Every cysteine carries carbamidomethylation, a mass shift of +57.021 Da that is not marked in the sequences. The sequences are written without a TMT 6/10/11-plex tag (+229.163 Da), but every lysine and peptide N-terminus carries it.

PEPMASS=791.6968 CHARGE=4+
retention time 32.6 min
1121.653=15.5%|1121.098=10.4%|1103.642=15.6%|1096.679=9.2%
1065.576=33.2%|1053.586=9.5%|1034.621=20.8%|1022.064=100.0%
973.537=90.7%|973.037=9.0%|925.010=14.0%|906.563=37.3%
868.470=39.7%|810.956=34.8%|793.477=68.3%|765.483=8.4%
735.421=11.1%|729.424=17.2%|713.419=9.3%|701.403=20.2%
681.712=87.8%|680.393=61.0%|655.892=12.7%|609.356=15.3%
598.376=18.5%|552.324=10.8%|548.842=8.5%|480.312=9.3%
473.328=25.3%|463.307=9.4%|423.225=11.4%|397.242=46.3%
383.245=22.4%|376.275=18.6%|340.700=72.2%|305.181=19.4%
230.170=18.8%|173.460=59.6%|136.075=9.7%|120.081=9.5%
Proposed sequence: IHEAIIQSPPIDYFDVFKESK, confident
Modified residues: only the fixed ones
Formula: C140[13C]12H234N29[15N]3O40
Mass error: +0.2 ppm
Backbone bonds with an ion: 17 of 20
Source protein: Damage-control phosphatase ARMT1 (ARMT1, Q9H993)
Location: 124-144
Taxon: Homo sapiens
Precursor neutral mass: 3162.758 Da
Order not fixed by the main ion series: I1-H2, F17-E19
Labelled peaks:
1121.653=15.5% [b8]|1121.098=10.4% [y15-NH3++]|1103.642=15.6% [b8-H2O]|1096.679=9.2% [y5]
1065.576=33.2% [y14++]|1053.586=9.5% [n/a]|1034.621=20.8% [b7]|1022.064=100.0% [y13++]
973.537=90.7% [y12++]|973.037=9.0% [n/a]|925.010=14.0% [y11++]|906.563=37.3% [b6]
868.470=39.7% [y10++]|810.956=34.8% [y9++]|793.477=68.3% [b5]|765.483=8.4% [a5]
735.421=11.1% [n/a]|729.424=17.2% [y8++]|713.419=9.3% [n/a]|701.403=20.2% [n/a]
681.712=87.8% [y13+++]|680.393=61.0% [b4]|655.892=12.7% [y7++]|609.356=15.3% [b3]
598.376=18.5% [y6++]|552.324=10.8% [b8-H2O++]|548.842=8.5% [y5++]|480.312=9.3% [b2]
473.328=25.3% [n/a]|463.307=9.4% [y2]|423.225=11.4% [internal PPID]|397.242=46.3% [b5++]
383.245=22.4% [n/a]|376.275=18.6% [y1]|340.700=72.2% [b4++]|305.181=19.4% [b3++]
230.170=18.8% [intact tag]|173.460=59.6% [n/a]|136.075=9.7% [Imm-Y]|120.081=9.5% [Imm-F]

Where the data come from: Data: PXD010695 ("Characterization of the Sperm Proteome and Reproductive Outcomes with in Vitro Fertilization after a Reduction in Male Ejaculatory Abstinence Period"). The sample material stems from Homo sapiens. Sample details: material: sperm from semen; clinical group: normal. Proteins were digested with trypsin. Instrument = Orbitrap Fusion; fragmentation = HCD.